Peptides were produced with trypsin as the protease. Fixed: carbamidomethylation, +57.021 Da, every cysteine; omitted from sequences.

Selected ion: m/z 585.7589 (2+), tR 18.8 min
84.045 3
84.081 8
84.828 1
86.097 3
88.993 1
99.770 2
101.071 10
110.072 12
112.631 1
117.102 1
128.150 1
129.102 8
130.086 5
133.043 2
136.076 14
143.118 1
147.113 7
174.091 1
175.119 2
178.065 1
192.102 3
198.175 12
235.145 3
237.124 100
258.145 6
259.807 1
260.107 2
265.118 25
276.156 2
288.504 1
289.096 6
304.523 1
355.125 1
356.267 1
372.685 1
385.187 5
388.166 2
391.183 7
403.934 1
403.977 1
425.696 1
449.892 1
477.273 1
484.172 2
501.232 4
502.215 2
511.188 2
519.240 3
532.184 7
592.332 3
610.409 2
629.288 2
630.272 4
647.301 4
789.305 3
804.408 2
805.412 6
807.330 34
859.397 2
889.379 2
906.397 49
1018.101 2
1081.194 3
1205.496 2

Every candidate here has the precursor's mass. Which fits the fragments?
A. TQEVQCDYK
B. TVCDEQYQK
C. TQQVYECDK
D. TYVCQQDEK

Option D, TYVCQQDEK. Per candidate, the matched b and y ions number 1 for A, 1 for B, 1 for C and 8 for D.

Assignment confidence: confident, 99%
Marked peaks: 147.113 is y1, 276.156 is y2, 391.183 is y3, 519.240 is y4, 647.301 is y5, 807.330 is y6, 906.397 is y7, 265.118 is b2, 129.102 is y1-H2O, 130.086 is y1-NH3, 258.145 is y2-H2O, 501.232 is y4-H2O, 502.215 is y4-NH3, 629.288 is y5-H2O, 630.272 is y5-NH3, 889.379 is y7-NH3, 237.124 is a2, 260.107 is internal VC, 289.096 is internal CQ, 388.166 is internal VCQ, 532.184 is internal CQQD, 84.045 is imm. E-H2O, 84.081 is imm. K-NH3, 101.071 is imm. Q, 133.043 is imm. C(cam), 136.076 is imm. Y